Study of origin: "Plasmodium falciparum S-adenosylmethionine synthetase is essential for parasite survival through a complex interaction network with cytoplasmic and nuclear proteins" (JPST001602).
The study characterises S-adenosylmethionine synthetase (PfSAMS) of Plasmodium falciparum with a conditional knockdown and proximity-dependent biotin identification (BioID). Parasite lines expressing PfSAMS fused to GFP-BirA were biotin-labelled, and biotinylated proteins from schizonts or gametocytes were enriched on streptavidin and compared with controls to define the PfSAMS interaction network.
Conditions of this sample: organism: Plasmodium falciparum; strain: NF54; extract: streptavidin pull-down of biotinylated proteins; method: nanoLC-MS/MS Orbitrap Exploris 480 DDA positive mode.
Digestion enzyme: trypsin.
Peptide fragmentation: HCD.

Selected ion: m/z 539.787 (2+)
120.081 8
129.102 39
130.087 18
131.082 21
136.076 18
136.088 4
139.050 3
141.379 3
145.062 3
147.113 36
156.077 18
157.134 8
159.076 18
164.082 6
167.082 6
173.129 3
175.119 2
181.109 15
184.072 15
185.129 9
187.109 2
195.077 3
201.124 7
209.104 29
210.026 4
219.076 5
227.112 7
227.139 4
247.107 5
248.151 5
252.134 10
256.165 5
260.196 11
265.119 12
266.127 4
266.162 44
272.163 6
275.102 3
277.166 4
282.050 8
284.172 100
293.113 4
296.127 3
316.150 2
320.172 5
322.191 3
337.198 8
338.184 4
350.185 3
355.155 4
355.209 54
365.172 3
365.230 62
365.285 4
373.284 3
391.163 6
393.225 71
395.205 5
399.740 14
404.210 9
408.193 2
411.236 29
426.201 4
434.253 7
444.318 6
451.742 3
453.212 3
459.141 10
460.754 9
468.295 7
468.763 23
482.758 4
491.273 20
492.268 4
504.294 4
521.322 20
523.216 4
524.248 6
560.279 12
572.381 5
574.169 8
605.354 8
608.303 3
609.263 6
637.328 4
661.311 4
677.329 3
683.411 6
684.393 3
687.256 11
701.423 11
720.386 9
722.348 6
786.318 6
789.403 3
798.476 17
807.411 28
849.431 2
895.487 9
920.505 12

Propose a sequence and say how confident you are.
SALSDLHAHK (confidence 0.99)

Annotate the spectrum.
y1 147.113; y2 284.172; y3 355.209; y4 492.268; y5 605.354; y6 720.386; y7 807.411; y7++ 404.210; y8 920.505; y8++ 460.754; b2 159.076; b3 272.163; y1-H2O 129.102; y1-NH3 130.087; y2-H2O 266.162; y3-H2O 337.198; y3-NH3 338.184; y7-H2O 789.403; y7-H2O++ 395.205; y8-H2O++ 451.742; a2 131.082; internal LSD 316.150; internal LHA 322.191; internal SDLH 453.212

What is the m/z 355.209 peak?
The peak at m/z 355.209 is the ion y3, which here means the last 3 residues (AHK), charge 1+.

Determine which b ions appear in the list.
b2 and b3.

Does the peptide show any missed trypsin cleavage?
Missed sites: 0.